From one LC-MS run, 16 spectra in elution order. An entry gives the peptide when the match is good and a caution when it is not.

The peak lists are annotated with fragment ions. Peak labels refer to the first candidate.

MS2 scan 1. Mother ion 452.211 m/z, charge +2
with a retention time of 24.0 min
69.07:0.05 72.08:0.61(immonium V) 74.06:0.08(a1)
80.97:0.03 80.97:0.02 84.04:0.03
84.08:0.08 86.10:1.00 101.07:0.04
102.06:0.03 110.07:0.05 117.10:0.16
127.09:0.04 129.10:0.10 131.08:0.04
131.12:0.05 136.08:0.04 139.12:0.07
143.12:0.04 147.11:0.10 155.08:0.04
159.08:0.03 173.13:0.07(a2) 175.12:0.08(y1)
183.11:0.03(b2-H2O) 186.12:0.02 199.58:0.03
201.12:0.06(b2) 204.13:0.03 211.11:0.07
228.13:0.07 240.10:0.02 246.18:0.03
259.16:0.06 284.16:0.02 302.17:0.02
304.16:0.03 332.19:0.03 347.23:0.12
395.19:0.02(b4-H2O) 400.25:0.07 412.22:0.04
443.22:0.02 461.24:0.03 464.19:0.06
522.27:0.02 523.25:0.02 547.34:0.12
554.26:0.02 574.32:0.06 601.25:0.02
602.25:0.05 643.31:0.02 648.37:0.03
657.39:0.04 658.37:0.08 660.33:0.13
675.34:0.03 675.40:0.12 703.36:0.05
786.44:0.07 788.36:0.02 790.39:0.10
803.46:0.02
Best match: TVPDNDSR
Confidence in the match: 0.80
Competing matches: nothing close
Likely interfering peptide: VQQSITVK (2+, m/z 451.77): 147.11 (y1), 228.13 (b2), 246.18 (y2), 347.23 (y3), 443.22 (b4), 547.34 (y5), 675.40 (y6), 803.46 (y7)

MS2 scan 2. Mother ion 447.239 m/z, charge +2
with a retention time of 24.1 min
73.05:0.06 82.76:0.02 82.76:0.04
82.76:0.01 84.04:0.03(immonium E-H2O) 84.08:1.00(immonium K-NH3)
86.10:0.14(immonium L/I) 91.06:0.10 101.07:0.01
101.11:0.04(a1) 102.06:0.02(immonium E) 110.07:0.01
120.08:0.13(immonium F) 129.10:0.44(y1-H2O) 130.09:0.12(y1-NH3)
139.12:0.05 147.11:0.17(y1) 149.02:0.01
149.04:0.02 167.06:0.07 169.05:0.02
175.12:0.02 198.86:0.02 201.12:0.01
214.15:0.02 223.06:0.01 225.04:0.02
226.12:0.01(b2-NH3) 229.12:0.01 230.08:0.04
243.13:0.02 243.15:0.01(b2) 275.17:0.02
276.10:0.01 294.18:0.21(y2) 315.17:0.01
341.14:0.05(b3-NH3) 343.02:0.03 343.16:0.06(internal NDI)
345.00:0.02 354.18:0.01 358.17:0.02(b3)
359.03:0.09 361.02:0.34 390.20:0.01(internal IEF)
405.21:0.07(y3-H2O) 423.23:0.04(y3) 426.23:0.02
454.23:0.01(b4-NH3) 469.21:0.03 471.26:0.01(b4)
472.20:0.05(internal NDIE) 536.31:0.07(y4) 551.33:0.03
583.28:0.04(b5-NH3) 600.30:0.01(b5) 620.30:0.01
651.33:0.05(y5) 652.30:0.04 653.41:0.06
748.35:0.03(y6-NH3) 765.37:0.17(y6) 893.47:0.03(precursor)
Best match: KNDIEFK
Confidence in the match: 0.99
Competing matches: nothing close
Monoisotopic mass: 892.4654 Da

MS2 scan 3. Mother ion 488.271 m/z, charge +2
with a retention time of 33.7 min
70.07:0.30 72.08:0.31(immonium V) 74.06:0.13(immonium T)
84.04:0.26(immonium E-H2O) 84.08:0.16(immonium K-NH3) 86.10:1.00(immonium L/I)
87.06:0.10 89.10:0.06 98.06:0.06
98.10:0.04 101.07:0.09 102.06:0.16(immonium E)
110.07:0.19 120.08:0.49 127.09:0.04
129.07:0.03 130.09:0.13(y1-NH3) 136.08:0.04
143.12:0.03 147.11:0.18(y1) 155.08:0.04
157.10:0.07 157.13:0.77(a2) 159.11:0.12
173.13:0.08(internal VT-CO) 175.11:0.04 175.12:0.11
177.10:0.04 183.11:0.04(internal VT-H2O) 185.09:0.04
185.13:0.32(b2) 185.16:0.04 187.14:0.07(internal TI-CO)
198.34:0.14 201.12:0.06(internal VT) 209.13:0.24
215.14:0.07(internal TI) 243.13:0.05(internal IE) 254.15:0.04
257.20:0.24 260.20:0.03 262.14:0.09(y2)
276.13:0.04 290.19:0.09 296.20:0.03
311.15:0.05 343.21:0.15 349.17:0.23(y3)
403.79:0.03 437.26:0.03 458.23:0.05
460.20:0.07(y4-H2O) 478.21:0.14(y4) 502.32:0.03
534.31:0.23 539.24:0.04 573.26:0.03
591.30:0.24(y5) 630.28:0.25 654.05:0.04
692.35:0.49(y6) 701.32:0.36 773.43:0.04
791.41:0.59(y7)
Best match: AIVTIESDK
Confidence in the match: 0.99
Competing matches: nothing close
Monoisotopic mass: 974.5284 Da

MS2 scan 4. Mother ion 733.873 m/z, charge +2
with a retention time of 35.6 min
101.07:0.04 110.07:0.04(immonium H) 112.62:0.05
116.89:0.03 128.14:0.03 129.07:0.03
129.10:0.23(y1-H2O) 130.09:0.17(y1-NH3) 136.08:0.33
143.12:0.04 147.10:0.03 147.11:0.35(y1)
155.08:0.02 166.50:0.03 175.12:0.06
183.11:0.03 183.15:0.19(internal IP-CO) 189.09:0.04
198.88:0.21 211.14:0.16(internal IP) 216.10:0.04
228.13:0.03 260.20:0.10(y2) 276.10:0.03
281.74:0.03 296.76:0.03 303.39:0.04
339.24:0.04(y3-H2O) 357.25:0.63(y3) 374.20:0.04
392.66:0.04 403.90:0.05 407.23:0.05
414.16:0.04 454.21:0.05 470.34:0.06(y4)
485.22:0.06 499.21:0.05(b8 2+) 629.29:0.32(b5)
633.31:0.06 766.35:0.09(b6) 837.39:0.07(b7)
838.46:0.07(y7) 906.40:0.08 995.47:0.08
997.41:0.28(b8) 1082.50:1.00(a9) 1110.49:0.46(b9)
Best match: DLREDHAC[+57.0215]IPLK
Confidence in the match: 0.99
Competing matches: nothing close
Monoisotopic mass: 1465.7347 Da

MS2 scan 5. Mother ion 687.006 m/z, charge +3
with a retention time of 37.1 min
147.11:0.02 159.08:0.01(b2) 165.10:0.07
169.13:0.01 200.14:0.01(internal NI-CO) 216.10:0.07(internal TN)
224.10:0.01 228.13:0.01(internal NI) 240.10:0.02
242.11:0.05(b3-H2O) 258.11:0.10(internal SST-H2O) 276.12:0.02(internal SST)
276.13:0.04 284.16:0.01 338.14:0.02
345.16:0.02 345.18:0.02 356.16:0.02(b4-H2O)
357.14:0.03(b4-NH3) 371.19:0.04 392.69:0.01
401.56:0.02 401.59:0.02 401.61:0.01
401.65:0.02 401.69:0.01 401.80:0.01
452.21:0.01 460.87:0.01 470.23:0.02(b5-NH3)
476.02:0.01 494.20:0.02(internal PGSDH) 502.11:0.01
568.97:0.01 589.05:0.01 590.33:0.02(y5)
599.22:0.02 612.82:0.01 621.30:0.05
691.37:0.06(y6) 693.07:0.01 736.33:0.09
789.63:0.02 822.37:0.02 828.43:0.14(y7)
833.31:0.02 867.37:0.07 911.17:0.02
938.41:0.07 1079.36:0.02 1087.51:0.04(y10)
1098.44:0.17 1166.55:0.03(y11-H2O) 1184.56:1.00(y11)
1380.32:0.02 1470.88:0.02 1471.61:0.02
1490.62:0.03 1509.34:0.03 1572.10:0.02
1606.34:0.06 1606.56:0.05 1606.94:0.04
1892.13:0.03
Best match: GTTNISSTIPGSDHTINTSR
Confidence in the match: 0.90
Competing matches: nothing close
Monoisotopic mass: 2057.9978 Da
Likely interfering peptide: FQC[+57.0215]AMDGGC[+57.0215]LSK (2+, m/z 687.28): 147.11 (y1), 276.13 (b2), 621.30 (y6), 736.33 (y7), 867.37 (y8), 938.41 (y9), 1098.44 (y10)

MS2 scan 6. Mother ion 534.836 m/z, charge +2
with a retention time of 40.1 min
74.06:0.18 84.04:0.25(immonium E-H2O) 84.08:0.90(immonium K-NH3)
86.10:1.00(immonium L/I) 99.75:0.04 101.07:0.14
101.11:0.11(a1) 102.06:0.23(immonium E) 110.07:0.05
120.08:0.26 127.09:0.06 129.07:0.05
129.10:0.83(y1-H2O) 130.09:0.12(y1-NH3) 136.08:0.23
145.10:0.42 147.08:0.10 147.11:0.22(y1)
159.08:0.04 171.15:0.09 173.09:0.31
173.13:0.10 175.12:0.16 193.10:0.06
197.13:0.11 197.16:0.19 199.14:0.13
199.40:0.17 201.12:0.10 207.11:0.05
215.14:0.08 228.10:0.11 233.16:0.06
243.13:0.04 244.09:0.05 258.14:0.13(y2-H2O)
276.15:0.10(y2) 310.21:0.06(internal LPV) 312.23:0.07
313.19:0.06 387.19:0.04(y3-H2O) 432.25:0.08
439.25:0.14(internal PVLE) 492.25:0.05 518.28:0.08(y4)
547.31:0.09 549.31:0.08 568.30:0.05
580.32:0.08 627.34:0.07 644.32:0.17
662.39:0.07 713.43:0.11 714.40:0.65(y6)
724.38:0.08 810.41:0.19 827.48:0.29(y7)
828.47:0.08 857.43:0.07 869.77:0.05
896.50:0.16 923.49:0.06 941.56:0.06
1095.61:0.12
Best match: KILPVLEEK
Confidence in the match: 0.99
Competing matches: nothing close
Monoisotopic mass: 1067.6590 Da

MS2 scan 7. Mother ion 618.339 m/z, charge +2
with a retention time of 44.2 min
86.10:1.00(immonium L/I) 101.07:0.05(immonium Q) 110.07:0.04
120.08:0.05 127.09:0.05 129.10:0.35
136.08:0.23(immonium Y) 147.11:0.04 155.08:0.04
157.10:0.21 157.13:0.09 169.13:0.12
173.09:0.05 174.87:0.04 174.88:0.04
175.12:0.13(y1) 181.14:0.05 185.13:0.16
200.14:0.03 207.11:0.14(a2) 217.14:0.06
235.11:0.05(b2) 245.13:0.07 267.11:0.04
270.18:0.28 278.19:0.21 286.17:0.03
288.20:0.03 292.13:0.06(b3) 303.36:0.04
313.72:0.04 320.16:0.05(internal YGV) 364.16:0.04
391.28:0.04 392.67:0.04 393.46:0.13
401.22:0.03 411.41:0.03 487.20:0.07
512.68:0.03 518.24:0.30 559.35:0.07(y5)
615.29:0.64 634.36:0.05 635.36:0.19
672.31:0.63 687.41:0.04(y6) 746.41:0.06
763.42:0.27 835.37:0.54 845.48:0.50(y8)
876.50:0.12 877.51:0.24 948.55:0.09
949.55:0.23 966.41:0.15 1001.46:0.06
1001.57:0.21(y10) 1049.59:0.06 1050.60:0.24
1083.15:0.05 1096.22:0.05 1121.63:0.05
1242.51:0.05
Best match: AYGVGTQTIIGR
Confidence in the match: 0.99
Competing matches: nothing close
Monoisotopic mass: 1234.6670 Da
Likely interfering peptide: GVLMYGPPGC[+57.0215]GK (2+, m/z 618.30): 147.11 (y1), 157.10 (b2), 270.18 (b3), 364.16 (y3), 401.22 (b4), 518.24 (y5), 615.29 (y6), 672.31 (y7), 835.37 (y8), 966.41 (y9)

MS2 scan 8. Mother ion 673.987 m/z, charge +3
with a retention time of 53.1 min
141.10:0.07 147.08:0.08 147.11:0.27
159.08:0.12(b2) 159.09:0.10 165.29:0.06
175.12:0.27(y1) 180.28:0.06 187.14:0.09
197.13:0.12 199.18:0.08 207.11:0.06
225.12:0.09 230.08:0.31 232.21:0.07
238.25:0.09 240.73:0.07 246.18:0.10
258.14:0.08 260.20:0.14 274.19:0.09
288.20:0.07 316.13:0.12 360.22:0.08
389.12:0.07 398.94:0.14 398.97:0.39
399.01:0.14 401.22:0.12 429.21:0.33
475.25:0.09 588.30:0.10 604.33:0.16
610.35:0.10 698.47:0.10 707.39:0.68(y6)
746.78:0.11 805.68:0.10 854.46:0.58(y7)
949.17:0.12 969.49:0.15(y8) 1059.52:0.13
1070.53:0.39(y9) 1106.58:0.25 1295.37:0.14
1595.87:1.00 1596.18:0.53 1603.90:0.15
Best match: SANFSENSLTDFPANIHR
Confidence in the match: 0.90
Competing matches: nothing close
Monoisotopic mass: 2018.9446 Da

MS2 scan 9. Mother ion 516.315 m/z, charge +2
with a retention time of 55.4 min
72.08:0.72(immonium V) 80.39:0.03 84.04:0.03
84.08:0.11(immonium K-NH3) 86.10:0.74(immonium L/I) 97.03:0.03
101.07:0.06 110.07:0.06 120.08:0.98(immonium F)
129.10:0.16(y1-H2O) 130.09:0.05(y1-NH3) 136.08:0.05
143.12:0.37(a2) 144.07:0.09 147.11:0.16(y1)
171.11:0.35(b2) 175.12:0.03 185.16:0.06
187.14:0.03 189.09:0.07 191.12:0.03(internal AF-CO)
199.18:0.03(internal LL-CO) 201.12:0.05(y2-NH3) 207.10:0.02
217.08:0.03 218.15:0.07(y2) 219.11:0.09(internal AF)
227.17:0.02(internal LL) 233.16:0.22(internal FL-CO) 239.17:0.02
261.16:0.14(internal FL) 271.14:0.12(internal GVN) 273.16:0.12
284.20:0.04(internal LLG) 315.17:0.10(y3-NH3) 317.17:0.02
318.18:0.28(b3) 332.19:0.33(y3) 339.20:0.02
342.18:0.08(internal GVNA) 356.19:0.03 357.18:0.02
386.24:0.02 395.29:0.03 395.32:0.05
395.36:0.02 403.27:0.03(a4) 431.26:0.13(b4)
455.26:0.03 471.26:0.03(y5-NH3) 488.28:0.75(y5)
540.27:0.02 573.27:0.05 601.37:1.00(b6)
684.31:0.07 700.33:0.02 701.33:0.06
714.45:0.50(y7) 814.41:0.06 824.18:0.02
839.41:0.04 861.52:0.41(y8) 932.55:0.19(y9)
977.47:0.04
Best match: VAFLLGVNAK
Confidence in the match: 0.99
Competing matches: nothing close
Monoisotopic mass: 1030.6175 Da

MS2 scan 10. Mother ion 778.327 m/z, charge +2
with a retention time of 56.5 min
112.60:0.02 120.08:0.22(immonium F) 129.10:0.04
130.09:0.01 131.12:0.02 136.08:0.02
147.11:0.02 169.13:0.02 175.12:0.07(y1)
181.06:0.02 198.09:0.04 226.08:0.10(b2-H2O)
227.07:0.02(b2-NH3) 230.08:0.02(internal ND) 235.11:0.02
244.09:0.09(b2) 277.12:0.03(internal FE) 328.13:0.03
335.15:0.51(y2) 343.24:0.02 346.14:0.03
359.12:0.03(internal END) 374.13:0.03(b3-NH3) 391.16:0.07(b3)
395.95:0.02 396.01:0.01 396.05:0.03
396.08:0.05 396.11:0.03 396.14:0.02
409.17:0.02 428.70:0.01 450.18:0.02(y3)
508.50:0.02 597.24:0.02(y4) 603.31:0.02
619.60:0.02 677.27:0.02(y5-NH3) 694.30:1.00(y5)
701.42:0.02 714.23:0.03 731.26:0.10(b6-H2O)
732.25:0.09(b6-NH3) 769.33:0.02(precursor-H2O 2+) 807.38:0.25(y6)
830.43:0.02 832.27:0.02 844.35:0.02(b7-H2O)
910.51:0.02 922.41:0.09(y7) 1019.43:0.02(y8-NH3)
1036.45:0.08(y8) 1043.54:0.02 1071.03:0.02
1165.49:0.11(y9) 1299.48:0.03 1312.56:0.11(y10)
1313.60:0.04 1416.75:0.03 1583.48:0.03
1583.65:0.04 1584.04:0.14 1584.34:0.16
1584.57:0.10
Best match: QDFENDIPFDC[+57.0215]R
Confidence in the match: 0.99
Competing matches: nothing close
Monoisotopic mass: 1554.6409 Da

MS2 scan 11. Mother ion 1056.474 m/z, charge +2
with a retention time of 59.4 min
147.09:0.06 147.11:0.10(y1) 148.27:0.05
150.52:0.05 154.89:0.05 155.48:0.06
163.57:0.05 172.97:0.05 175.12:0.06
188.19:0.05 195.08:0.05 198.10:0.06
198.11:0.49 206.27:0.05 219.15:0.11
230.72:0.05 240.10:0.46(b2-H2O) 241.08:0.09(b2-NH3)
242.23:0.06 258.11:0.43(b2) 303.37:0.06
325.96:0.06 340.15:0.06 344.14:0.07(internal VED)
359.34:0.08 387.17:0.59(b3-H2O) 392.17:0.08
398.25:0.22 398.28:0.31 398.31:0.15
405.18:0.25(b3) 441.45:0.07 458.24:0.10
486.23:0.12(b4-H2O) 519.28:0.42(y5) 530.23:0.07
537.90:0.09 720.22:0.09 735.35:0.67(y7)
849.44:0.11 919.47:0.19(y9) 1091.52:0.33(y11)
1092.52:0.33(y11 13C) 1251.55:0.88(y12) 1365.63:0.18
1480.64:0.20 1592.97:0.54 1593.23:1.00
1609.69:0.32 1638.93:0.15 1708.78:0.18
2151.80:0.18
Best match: EQFVEDIC[+57.0215]GDAISEGESVK
Confidence in the match: 0.90
Competing matches: nothing close
Monoisotopic mass: 2110.9365 Da

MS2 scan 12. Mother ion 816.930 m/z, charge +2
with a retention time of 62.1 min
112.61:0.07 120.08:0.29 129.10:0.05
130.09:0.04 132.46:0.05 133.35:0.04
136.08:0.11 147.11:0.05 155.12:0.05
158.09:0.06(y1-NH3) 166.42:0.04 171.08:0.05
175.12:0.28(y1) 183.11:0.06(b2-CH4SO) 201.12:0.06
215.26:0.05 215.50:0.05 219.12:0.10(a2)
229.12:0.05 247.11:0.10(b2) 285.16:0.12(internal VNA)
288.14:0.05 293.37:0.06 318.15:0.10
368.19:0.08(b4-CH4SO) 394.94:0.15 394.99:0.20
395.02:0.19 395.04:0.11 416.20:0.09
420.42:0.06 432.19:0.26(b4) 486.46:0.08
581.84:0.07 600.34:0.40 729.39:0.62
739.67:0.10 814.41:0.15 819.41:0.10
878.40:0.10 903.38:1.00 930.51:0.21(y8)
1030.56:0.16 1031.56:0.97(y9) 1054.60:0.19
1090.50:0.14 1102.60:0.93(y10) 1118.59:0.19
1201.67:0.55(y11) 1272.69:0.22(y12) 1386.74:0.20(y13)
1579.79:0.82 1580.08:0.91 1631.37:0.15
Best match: M[+15.9949]VNAVATVQNVIMAR
Confidence in the match: 0.99
Competing matches: nothing close
Monoisotopic mass: 1631.8487 Da

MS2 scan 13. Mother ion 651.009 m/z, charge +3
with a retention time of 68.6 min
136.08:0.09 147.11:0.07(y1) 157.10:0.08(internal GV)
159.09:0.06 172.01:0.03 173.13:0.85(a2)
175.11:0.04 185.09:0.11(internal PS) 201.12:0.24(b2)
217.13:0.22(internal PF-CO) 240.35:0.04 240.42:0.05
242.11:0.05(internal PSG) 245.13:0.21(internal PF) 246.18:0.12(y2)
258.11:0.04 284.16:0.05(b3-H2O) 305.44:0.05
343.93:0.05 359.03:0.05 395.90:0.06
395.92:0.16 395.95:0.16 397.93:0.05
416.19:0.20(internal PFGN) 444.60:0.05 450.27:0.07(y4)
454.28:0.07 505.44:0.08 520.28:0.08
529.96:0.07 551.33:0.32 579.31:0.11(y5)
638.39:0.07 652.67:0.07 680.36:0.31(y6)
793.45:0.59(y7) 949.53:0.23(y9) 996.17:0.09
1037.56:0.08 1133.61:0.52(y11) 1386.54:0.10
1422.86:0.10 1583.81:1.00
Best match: TVTTPFGNPSGVLTEGFVK
Confidence in the match: 0.99
Competing matches: nothing close
Monoisotopic mass: 1950.0098 Da

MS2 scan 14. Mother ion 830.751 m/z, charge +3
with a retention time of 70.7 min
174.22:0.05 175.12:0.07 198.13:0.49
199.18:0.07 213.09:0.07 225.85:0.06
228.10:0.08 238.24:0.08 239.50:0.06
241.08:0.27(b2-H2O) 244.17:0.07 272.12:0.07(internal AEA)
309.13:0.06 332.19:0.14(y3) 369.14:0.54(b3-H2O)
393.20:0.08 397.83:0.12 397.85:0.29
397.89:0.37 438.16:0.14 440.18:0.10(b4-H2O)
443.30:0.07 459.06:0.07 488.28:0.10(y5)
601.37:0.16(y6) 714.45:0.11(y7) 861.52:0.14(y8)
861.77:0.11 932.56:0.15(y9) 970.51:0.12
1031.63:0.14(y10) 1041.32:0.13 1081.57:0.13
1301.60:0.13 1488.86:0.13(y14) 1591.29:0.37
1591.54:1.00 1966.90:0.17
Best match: EEQAEADGTAEAEKVAFLLGVNAK
Confidence in the match: 0.90
Competing matches: nothing close
Monoisotopic mass: 2489.2286 Da

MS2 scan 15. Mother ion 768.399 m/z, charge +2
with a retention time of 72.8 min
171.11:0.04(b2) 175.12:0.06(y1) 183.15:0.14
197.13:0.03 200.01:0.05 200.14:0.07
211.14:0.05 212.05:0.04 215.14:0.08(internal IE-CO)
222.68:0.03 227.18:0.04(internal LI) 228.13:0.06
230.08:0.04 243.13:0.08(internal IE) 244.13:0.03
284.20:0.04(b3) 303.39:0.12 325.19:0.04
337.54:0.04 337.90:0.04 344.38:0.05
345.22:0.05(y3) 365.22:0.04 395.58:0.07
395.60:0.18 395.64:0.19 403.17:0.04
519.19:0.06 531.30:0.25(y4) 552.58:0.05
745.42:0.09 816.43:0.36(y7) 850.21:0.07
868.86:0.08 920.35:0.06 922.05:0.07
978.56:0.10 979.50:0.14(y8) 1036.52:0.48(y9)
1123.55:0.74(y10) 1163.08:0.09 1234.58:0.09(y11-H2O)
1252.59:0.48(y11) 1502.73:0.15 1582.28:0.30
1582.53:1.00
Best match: GLIESGYGLDWIGR
Confidence in the match: 0.90
Competing matches: nothing close
Monoisotopic mass: 1534.7780 Da

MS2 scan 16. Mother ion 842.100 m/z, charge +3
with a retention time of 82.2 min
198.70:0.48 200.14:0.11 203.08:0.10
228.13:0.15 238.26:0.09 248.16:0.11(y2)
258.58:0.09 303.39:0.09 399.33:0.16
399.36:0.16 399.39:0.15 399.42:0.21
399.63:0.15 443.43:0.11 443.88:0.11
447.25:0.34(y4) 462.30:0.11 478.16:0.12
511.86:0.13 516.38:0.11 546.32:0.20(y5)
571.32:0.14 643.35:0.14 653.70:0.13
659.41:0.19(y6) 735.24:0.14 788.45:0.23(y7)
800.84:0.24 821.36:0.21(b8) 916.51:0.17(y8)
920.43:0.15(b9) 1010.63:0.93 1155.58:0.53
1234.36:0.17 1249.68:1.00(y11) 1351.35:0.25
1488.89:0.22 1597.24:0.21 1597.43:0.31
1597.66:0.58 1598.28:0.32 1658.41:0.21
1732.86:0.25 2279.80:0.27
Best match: AVESYDGVVQNISFVQEIVAQTK
Confidence in the match: 0.90
Competing matches: nothing close
Monoisotopic mass: 2523.2857 Da

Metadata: The sample was taken from Schistosoma mansoni. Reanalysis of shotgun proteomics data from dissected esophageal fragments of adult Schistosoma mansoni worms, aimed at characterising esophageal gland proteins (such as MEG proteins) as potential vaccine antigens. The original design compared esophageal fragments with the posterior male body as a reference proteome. Sample details: material: esophageal fragment of adult worm; time: adult, 45 days after mouse infection. The digest was prepared with trypsin. Instrument | Q Exactive HF.